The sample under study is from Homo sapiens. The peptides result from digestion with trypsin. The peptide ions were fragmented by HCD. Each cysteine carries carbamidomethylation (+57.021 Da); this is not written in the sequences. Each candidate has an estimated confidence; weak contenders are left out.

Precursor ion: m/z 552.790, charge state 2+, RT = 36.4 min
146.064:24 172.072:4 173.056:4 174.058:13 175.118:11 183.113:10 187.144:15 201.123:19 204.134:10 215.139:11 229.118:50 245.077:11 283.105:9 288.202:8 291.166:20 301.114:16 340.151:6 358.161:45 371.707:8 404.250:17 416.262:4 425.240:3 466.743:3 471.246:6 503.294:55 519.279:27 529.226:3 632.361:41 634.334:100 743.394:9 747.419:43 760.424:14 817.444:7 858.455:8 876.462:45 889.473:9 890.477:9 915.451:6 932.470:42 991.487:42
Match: LN(+0.98)ELMSQIR
Estimated confidence: 0.99
Mods: deamidation on N2
Chemical formula: C46H81N13O16S
Bond coverage: 8 of 8
From protein: Nucleoporin p54 (NUP54, Q7Z3B4)
Position in protein: 431-439
Ion assignments: y5 at 634.334 | y4 at 503.294 | b2 at 229.118 | b3 at 358.161 | y7 at 876.462 | y6 at 747.419 | y8 at 991.487 | a2 at 201.123 | y1 at 175.118 | int. N(+0.98)E at 245.077 | y7-H2O at 858.455 | y2 at 288.202 | b3-H2O at 340.151 | b4 at 471.246 | y3 at 416.262